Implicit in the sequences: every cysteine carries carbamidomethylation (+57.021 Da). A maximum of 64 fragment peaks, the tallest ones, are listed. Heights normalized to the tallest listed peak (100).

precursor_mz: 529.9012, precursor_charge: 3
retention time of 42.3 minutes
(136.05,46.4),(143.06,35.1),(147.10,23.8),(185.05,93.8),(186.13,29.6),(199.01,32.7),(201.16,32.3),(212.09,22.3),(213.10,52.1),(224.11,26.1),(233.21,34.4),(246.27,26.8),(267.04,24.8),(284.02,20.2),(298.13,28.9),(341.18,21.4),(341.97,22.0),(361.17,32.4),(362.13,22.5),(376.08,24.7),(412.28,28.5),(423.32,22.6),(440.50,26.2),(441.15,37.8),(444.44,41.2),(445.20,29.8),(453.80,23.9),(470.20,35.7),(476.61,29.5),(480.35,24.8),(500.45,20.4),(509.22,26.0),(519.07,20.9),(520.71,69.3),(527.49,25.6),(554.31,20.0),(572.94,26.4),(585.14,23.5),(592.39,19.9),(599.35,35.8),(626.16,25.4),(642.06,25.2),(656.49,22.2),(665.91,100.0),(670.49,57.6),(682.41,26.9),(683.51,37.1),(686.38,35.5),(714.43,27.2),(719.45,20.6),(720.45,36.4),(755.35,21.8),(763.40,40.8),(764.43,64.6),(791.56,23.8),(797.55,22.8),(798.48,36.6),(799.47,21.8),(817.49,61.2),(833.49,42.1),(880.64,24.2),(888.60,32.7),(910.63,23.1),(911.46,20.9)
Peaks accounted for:
y1 +R(+10) 185.05
y2 +I 298.13
y5 +CDF 720.45
y6 +I 833.49
y9++ +SSH 572.94
y11++ +GE 665.91
y12++ +P 714.43
b7 755.35
y11+++ or b4 444.44
Top hit: CPGESSHICDFIR(+10)
Assignment confidence: confident, 99%
Mods: a heavy SILAC label on R13
Molecular formula: C59[13C]6H100N16[15N]4O22S2
Mass error: -1.7 ppm
Share of listed intensity explained: 20%
Backbone bonds with an ion: 7 of 12
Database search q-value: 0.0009
Precursor neutral mass: 1586.682 Da

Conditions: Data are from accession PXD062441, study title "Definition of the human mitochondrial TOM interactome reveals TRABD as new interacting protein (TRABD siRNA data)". Source species: Homo sapiens. Sample conditions: strain: HEK293 Flp-In T-REx; material: whole cell lysate; medium: SILAC DMEM high glucose with 10% dialyzed FBS; time: 72 h after siRNA transfection; silac mix: TRABD siRNA versus non-targeting siRNA. Digestion was done with trypsin. The mass spectrometer used was Orbitrap Ascend, with HCD as the fragmentation method. Fragment tolerance: 0.5 m/z.